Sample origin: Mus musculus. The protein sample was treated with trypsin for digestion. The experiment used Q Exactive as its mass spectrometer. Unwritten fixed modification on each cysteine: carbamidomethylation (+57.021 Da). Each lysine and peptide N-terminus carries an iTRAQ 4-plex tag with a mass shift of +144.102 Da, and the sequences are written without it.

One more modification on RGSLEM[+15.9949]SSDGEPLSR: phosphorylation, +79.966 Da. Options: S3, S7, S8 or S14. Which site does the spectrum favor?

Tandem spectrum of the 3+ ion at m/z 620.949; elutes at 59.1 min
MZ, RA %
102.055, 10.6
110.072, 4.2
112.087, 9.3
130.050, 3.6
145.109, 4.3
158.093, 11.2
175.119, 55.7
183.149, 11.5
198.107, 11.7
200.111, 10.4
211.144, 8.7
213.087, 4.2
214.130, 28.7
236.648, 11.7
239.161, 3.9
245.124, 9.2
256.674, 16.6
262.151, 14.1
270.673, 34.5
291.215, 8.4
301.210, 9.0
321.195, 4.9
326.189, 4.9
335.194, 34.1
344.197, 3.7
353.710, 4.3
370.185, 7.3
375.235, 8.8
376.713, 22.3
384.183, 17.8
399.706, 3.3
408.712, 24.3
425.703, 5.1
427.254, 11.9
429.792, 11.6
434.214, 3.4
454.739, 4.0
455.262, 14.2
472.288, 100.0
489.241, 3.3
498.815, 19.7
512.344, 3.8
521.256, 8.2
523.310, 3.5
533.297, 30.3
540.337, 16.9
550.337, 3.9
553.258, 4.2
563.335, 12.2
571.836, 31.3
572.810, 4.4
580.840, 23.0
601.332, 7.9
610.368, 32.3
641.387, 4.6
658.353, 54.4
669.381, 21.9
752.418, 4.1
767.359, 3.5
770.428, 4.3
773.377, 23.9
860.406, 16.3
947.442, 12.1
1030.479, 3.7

With the modification on S3 there is a fit to b5++ at 384.183, b5+ at 767.359 and y9+ at 947.442; with it on S7 there is not. Localization to S3 is in line with b5++ at 384.183, y8+ at 860.406 and y9+ at 947.442; localization to S8 is not. The assignment to S3 agrees with y4+ at 472.288, y6+ at 658.353 and y7+ at 773.377, while the assignment to S14 does not. Site: S3. Peptide: RGS[+79.9663]LEM[+15.9949]SSDGEPLSR.

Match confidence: confident, 99%
Fragment ions: 175.119 is y1+; 262.151 is y2+; 375.235 is y3+; 472.288 is y4+; 236.648 is y4++; 601.332 is y5+; 658.353 is y6+; 773.377 is y7+; 860.406 is y8+; 947.442 is y9+; 301.210 is b1+; 767.359 is b5+; 384.183 is b5++; 158.093 is y1-NH3+; 245.124 is y2-NH3+; 455.262 is y4-NH3+; 1030.479 is y10-CH4SO+; 427.254 is b3-H3PO4+; 214.130 is b3-H3PO4++; 540.337 is b4-H3PO4+; 270.673 is b4-H3PO4++; 669.381 is b5-H3PO4+; 335.194 is b5-H3PO4++; 408.712 is b6-H3PO4++; 553.258 is b9-H3PO4++; 183.149 is internal-PL-CO; 211.144 is internal-PL; 102.055 is imm(E); 112.087 is imm(R-NH3); 145.109 is tag ion